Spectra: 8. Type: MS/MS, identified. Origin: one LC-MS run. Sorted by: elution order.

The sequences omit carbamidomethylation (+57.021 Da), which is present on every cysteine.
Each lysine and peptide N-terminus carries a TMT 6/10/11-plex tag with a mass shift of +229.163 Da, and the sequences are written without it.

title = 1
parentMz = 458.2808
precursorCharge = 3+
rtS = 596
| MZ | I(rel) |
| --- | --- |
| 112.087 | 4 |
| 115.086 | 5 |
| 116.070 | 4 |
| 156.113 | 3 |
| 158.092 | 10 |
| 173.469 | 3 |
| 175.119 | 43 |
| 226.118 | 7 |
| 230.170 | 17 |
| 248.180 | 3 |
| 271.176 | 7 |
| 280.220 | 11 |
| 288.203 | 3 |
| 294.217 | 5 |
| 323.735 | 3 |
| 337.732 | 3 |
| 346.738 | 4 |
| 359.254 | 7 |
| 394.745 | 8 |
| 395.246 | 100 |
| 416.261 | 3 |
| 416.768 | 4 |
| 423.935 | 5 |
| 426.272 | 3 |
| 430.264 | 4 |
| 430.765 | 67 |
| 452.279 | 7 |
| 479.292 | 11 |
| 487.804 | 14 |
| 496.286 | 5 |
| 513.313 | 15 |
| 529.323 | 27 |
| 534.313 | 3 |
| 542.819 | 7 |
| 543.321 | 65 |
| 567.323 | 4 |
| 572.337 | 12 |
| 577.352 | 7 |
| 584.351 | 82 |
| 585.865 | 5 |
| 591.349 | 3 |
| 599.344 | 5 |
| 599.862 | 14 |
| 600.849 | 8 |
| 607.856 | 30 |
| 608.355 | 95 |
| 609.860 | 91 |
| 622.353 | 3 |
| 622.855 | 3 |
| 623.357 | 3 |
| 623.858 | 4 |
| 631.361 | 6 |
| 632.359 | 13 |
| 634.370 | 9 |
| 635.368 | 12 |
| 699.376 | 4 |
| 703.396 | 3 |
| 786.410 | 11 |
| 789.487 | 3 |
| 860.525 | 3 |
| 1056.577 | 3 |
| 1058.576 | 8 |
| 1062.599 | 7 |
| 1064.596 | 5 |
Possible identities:
  KSDAPQLR, confident, 99%
Matched intensity: 53% | Protein: non-specific serine/threonine protein kinase (CTHT_0045140, G0S9A6) | Protein's organism: Chaetomium thermophilum | Observed mass: 1371.821 Da
Peak identities:
* 395.246 = b3(2+)
* 584.351 = y5
* 430.765 = b4(2+)
* 543.321 = b6(2+)
* 175.119 = y1
* 230.170 = intact tag
* 513.313 = y4
* 599.862 = b7(2+)
* 786.410 = y7
* 479.292 = b5(2+)
* 158.092 = y1-NH3
* 452.279 = prec-H2O(3+)
* 226.118 = int. PQ
* 271.176 = y2-NH3
* 496.286 = y4-NH3
* 294.217 = b1(2+)
* 112.087 = R-NH3 immonium
* 699.376 = y6
* 567.323 = y5-NH3
* 789.487 = b3
* 337.732 = b2(2+)
* 288.203 = y2
* 860.525 = b4
* 534.313 = b6-H2O(2+)
* 591.349 = b7-NH3(2+)
* 416.261 = y3

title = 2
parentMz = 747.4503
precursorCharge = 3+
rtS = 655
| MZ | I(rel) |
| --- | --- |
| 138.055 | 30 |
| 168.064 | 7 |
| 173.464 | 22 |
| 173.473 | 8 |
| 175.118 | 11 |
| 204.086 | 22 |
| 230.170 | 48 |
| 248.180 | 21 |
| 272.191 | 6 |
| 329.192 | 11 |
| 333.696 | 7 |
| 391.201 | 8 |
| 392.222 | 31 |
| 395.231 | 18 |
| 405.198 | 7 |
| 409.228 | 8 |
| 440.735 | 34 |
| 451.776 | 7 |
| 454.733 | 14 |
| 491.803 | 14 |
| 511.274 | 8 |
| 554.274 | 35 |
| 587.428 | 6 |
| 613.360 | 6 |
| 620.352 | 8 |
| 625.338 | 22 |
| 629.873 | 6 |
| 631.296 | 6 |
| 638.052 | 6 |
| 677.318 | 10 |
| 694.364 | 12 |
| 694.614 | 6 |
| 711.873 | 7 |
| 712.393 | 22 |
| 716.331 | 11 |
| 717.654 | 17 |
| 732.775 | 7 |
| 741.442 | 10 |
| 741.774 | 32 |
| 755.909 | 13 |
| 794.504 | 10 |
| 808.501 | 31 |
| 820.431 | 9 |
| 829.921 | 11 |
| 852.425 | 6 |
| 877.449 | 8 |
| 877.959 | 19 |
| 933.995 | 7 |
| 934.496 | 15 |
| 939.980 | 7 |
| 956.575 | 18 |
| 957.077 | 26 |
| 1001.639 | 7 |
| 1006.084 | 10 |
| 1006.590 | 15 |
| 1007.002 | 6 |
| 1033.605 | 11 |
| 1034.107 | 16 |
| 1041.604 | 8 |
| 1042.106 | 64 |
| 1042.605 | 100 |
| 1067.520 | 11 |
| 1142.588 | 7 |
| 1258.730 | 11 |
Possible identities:
  KALTEQEKPAQPGR, probable, 90%
Matched intensity: 28% | Protein: Amino-acid acetyltransferase, mitochondrial (CTHT_0032970, G0S5H4) | Protein's organism: Chaetomium thermophilum | Observed mass: 2239.329 Da
Peak identities:
* 230.170 = intact tag
* 741.774 = prec-NH3(3+)
* 808.501 = b8(2+)
* 957.077 = b11(2+) 13C
* 625.338 = y6
* 956.575 = b11(2+)
* 1034.107 = b13(2+) 13C
* 491.803 = y7(2+)
* 1258.730 = b7
* 175.118 = y1
* 329.192 = y3
* 1033.605 = b13(2+)
* 741.442 = prec-H2O(3+)
* 620.352 = y9(2+)
* 1001.639 = b5
* 587.428 = b1
* 629.873 = b7(2+)

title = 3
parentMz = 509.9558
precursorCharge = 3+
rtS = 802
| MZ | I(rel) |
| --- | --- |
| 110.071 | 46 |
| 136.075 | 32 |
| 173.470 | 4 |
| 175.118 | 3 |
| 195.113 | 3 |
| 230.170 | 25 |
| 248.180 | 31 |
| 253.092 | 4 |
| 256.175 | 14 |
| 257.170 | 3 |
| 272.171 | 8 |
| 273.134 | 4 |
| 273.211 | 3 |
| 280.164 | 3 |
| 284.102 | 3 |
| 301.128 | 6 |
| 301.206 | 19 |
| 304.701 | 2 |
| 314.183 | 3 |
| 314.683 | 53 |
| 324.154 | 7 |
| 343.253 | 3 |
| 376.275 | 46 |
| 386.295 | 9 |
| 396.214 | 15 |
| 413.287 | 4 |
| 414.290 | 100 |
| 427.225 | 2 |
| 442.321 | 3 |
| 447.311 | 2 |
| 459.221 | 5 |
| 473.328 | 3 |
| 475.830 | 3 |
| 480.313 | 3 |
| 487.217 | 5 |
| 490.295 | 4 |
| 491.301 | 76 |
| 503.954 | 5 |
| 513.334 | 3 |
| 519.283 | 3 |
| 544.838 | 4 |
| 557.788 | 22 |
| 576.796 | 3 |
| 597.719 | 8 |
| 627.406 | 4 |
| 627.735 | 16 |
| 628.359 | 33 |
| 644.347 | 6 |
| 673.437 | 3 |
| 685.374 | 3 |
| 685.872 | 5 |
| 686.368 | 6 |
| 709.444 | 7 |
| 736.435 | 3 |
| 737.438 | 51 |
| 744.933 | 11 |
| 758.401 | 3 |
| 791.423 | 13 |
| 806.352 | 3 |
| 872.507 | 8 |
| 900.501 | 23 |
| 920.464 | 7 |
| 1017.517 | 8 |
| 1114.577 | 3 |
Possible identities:
  AIPPEYHDK, confident, 99%
Matched intensity: 78% | Protein: Cyclin-dependent kinases regulatory subunit (CTHT_0058520, G0SCV6) | Protein's organism: Chaetomium thermophilum | Observed mass: 1526.846 Da
Peak identities:
* 414.290 = b2
* 491.301 = y2
* 314.683 = y3(2+)
* 737.438 = b5
* 110.071 = H immonium
* 376.275 = y1
* 628.359 = y3
* 136.075 = Y immonium
* 230.170 = intact tag
* 900.501 = b6
* 557.788 = y7(2+)
* 301.206 = b1
* 396.214 = y4(2+)
* 791.423 = y4
* 386.295 = a2
* 872.507 = a6
* 1017.517 = y6
* 324.154 = int. PPE
* 709.444 = a5
* 920.464 = y5
* 301.128 = int. YH
* 487.217 = int. PPEY
* 503.954 = prec-H2O(3+)
* 253.092 = int. HD
* 273.134 = int. YH-CO
* 273.211 = a1
* 195.113 = int. PP
* 1114.577 = y7
* 576.796 = b8(2+)
* 519.283 = b7(2+)

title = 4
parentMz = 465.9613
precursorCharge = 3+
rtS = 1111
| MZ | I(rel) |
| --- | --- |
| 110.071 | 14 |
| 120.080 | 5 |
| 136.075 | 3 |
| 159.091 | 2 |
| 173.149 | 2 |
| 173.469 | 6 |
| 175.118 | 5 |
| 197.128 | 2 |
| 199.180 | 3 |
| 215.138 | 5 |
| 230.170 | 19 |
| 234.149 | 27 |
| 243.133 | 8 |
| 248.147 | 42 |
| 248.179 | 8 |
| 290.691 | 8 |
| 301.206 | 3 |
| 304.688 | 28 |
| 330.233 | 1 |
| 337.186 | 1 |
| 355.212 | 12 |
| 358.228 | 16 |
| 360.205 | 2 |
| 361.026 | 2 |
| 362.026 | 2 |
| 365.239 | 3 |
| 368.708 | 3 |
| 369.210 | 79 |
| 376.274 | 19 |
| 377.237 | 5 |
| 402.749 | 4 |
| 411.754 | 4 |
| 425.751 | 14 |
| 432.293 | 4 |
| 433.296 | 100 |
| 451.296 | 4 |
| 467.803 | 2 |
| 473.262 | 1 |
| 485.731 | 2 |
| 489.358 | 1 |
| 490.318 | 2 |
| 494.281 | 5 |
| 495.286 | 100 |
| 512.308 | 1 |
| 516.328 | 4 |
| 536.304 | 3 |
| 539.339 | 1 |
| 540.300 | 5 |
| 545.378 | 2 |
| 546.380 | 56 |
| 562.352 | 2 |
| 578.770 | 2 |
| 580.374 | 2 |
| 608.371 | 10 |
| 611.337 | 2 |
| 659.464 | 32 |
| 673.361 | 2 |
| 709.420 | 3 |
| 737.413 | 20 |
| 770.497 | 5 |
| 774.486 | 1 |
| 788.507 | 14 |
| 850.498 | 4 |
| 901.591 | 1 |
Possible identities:
  AGHLELIGK, confident, 99%
Matched intensity: 80% | Protein: Uncharacterized protein (CTHT_0052260, G0SDM0) | Protein's organism: Chaetomium thermophilum | Observed mass: 1394.862 Da
Peak identities:
* 433.296 = y2
* 495.286 = b3
* 369.210 = b5(2+)
* 546.380 = y3
* 248.147 = b3(2+)
* 659.464 = y4
* 304.688 = b4(2+)
* 737.413 = b5
* 230.170 = intact tag
* 376.274 = y1
* 358.228 = b2
* 110.071 = H immonium
* 788.507 = y5
* 425.751 = b6(2+)
* 608.371 = b4
* 243.133 = int. LE
* 215.138 = int. LE-CO
* 770.497 = y5-H2O
* 451.296 = y6(2+)
* 850.498 = b6
* 709.420 = a5
* 301.206 = b1
* 580.374 = a4
* 360.205 = b5-H2O(2+)
* 901.591 = y6
* 330.233 = y4(2+)

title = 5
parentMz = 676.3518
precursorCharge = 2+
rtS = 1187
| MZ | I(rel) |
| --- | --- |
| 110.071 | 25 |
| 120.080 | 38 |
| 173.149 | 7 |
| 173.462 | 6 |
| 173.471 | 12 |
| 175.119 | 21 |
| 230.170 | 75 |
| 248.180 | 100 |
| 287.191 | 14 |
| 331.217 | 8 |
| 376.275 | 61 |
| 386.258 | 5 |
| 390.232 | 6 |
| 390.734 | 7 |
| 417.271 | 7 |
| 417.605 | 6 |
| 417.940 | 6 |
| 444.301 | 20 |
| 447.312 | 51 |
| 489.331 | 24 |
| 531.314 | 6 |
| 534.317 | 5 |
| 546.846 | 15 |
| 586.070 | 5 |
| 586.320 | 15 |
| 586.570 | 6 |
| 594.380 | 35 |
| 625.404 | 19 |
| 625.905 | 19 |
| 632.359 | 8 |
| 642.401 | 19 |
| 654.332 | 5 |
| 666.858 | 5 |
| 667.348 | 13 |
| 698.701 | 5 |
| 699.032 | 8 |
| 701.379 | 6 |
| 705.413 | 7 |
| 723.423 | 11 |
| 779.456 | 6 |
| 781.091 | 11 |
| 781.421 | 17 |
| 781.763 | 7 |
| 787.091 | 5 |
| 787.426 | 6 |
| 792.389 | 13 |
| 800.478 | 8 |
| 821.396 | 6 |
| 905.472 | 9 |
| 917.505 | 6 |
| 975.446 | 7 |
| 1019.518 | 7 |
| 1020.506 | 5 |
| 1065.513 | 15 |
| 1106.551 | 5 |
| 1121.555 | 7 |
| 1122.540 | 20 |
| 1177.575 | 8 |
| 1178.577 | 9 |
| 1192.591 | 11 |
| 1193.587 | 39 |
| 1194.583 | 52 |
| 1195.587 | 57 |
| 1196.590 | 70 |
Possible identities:
  GPFTCLNSAR, probable, 90%
Matched intensity: 22% | Protein: glutaryl-CoA dehydrogenase (ETF) (CTHT_0016680, G0S2B8) | Protein's organism: Chaetomium thermophilum | Observed mass: 1350.689 Da
Peak identities:
* 230.170 = intact tag
* 120.080 = F immonium
* 175.119 = y1
* 1065.513 = y9
* 287.191 = b1
* 792.389 = b5
* 667.348 = prec-H2O(2+)
* 905.472 = b6
* 1178.577 = b9 13C
* 632.359 = b4
* 1177.575 = b9
* 1019.518 = b7
* 531.314 = b3
* 821.396 = y7
* 1106.551 = b8

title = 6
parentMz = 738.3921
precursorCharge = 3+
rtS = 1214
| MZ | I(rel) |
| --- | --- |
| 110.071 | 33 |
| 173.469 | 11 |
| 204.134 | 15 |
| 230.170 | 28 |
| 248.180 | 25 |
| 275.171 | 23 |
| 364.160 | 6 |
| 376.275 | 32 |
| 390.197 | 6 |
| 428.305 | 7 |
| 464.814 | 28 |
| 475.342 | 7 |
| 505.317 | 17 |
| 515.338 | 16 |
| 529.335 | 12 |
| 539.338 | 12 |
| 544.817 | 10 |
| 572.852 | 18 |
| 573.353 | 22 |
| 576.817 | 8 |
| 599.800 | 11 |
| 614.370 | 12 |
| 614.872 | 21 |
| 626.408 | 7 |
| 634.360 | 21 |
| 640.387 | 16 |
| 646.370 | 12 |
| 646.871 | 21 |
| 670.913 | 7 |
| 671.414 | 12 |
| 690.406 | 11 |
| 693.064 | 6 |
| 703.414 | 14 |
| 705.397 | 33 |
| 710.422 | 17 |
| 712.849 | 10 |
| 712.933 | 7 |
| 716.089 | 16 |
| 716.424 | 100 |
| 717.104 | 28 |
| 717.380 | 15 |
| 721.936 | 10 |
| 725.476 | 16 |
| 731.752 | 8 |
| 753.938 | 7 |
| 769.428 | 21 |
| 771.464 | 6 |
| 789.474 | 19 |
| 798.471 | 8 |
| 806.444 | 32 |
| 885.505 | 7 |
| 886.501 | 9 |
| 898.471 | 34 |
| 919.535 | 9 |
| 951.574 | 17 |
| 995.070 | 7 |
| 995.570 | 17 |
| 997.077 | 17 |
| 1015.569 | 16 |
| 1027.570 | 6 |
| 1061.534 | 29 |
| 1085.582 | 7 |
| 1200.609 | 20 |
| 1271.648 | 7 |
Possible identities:
  M(+15.99)LVTVPEHYEETYK, confident, 99%
Matched intensity: 31% | Protein: Cation-transporting ATPase-like protein (CTHT_0032200, G0S4Z4) | Protein's organism: Chaetomium thermophilum | Observed mass: 2212.154 Da
Peak identities:
* 898.471 = y5
* 110.071 = H immonium
* 376.275 = y1
* 1061.534 = y6
* 230.170 = intact tag
* 769.428 = y4
* 789.474 = b5
* 951.574 = b7-CH4SO
* 725.476 = b5-CH4SO
* 640.387 = y3
* 1015.569 = b7
* 539.338 = y2
* 599.800 = y7(2+)
* 690.406 = b4
* 712.849 = y9(2+)
* 576.817 = b8(2+)
* 626.408 = b4-CH4SO
* 364.160 = int. PEH
* 771.464 = b5-H2O
Probably mixed in: KLIDESM(+15.99)LTAEEK, 3+, precursor 737.42. Ions: y2 505.317, y3 634.360, y4 705.397, y5 806.444, y6 919.535

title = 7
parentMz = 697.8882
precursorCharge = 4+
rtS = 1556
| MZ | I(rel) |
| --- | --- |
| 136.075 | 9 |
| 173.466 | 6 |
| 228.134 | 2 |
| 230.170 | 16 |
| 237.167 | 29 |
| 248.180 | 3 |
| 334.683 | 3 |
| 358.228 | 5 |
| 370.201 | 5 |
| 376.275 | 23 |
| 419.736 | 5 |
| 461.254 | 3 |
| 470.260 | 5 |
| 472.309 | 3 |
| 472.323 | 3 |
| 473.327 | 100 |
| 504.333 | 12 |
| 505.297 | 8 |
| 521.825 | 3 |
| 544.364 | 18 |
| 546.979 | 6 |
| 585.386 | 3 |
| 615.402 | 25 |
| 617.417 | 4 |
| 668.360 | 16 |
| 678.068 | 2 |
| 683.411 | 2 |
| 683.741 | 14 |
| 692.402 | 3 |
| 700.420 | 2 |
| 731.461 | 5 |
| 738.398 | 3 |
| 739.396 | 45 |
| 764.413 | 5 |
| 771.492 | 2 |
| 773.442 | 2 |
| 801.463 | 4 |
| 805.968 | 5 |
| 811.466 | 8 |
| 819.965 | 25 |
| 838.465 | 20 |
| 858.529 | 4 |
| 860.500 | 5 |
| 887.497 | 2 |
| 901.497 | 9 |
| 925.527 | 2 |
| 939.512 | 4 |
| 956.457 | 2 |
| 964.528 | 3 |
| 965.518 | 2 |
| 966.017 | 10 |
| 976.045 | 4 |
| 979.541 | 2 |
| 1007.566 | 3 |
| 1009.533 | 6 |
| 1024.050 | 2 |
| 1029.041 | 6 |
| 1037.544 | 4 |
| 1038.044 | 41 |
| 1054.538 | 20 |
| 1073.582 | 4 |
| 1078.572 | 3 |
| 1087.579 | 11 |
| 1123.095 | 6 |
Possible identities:
  QFYAVTDLNKYESGVAAPK, confident, 99%
Matched intensity: 79% | Protein: Nucleoporin POM33 (POM33, G0S6T0) | Protein's organism: Chaetomium thermophilum | Observed mass: 2787.524 Da
Peak identities:
* 473.327 = y2
* 739.396 = b4
* 1038.044 = b14(2+)
* 237.167 = y2(2+)
* 615.402 = y4
* 819.965 = b10(2+)
* 376.275 = y1
* 1054.538 = b7
* 838.465 = b5
* 544.364 = y3
* 668.360 = b3
* 230.170 = intact tag
* 1087.579 = b15(2+)
* 966.017 = b12(2+)
* 901.497 = b11(2+)
* 136.075 = Y immonium
* 505.297 = b2
* 811.466 = y11(2+)
* 1009.533 = b13(2+)
* 1123.095 = b16(2+)
* 1029.041 = b14-H2O(2+)
* 764.413 = int. NKYE
* 358.228 = b1
* 858.529 = y7
* 939.512 = b6
* 976.045 = y14(2+)
* 472.309 = int. NK
* 1078.572 = b15-H2O(2+)
* 228.134 = int. LN
* 925.527 = y13(2+)
* 700.420 = int. DLNK
* 771.492 = y6

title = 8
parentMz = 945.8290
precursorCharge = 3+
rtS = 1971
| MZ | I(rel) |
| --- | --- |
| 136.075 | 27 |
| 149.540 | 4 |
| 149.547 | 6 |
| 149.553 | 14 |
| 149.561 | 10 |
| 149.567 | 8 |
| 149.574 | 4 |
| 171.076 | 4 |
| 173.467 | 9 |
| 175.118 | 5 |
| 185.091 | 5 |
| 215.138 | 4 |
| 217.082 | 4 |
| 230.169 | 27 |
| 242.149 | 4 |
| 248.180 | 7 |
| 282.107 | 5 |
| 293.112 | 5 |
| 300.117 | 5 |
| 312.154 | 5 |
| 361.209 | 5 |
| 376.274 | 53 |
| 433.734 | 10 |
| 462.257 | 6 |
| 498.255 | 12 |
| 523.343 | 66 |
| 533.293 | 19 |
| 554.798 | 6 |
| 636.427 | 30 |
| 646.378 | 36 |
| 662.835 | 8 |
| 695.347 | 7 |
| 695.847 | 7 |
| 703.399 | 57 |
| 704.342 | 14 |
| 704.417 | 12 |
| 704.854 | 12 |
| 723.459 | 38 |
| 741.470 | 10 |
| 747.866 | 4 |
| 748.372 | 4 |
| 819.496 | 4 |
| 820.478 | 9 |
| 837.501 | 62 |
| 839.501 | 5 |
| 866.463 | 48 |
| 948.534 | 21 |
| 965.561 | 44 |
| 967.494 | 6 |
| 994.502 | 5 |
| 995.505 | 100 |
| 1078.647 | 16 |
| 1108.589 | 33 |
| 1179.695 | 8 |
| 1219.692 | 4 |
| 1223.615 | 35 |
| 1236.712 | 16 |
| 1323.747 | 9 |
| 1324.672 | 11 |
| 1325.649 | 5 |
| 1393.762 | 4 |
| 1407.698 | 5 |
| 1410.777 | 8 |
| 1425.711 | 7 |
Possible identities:
  MTALGYEIDTTSSGTLQNSLFK, confident, 99%
Matched intensity: 79% | Protein: RNB domain-containing protein (CTHT_0027950, G0S7F4) | Protein's organism: Chaetomium thermophilum | Observed mass: 2834.465 Da
Peak identities:
* 995.505 = b7
* 523.343 = y2
* 837.501 = y5
* 703.399 = b5
* 376.274 = y1
* 866.463 = b6
* 965.561 = y6
* 723.459 = y4
* 646.378 = b4
* 1223.615 = b9
* 1108.589 = b8
* 636.427 = y3
* 136.075 = Y immonium
* 230.169 = intact tag
* 948.534 = y6-NH3
* 533.293 = b3
* 1236.712 = y9
* 1078.647 = y7
* 1324.672 = b10
* 1323.747 = y10
* 820.478 = y5-NH3
* 1179.695 = y8
* 1410.777 = y11
* 1425.711 = b11
* 462.257 = b2
* 1407.698 = b11-H2O
* 293.112 = int. YE
* 361.209 = b1
* 215.138 = int. TL
* 217.082 = int. DT
* 1219.692 = y9-NH3
* 819.496 = y5-H2O
* 1393.762 = y11-NH3
* 242.149 = int. LQ

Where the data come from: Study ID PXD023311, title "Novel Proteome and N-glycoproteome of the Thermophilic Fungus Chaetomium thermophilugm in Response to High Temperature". Species sampled: Thermochaetoides thermophila. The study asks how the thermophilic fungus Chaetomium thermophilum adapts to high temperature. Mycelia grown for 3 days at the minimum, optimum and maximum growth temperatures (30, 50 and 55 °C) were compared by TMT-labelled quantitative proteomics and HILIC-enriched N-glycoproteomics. Enzymatic digestion was performed using trypsin. Acquisition: HCD on Q Exactive Plus.